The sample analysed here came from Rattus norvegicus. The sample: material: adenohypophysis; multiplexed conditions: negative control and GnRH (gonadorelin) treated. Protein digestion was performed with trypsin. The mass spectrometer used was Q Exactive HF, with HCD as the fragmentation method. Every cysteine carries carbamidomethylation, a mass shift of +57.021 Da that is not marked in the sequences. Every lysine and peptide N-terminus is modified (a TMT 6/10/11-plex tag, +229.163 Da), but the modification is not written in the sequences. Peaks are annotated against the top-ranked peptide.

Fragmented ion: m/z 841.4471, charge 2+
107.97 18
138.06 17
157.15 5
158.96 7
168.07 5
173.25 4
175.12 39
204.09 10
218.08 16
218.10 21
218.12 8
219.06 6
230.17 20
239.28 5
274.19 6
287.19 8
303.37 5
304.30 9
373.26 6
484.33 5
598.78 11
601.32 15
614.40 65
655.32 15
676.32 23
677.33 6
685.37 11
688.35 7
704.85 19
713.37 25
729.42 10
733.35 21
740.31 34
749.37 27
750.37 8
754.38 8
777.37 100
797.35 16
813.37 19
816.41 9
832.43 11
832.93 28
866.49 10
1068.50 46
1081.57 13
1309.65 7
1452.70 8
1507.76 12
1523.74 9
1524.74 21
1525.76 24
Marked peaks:
y1	175.12
y2	274.19
y3	373.26
y5	614.40
y6	729.42
y7	866.49
y9	1081.57
b1	287.19
b4	601.32
b5	688.35
b6	816.41
b8	1068.50
b9²⁺	598.78
b10	1309.65
b10²⁺	655.32
b11²⁺	704.85
b12	1507.76
b12²⁺	754.38
precursor-H2O²⁺	832.43
precursor-NH3²⁺	832.93
cleaved tag	230.17
Sequences that fit:
  GGQESQHDQLVVR 99%
PTMs: only the fixed ones | Formula: C67[13C]4H117N22[15N]O24 | Calculated monoisotopic mass: 1680.8746 Da | Mass error: +3.0 ppm | Cleavages seen: 10 of 12 | From protein: Golgi membrane protein 1 (Golm1, A0ABK0M4C4) | Protein's organism: Rattus norvegicus | Observed mass: 1680.880 Da